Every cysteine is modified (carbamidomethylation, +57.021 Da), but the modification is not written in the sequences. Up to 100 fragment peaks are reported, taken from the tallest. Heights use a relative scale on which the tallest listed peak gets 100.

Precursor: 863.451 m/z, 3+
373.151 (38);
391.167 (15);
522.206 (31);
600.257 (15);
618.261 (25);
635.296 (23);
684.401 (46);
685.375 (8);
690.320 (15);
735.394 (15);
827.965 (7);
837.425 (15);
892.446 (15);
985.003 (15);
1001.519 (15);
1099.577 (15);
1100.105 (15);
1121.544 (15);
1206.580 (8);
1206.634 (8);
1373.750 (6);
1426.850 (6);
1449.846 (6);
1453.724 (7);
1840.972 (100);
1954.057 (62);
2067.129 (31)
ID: EFNMLLGELDQTTGQKVPGLLER - 0.90
Modified residues: none; Calculated mass: 2587.3316 Da; Bonds covered: 7 of 22
Peak identities:
y17: 1840.972
y18: 1954.057
y6: 684.401
b3-H2O: 373.151
y19: 2067.129
b4: 522.206
b5-NH3: 618.261
b5: 635.296
b3: 391.167
b18²⁺: 1001.519
y20²⁺: 1099.577
y15²⁺: 827.965

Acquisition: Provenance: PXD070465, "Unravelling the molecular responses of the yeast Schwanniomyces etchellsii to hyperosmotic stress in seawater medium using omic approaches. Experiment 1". Experimental condition: organism: Schwanniomyces etchellsii; strain: CECT 11406; material: yeast cells. Digested with trypsin. Spectra were acquired on TripleTOF 6600+.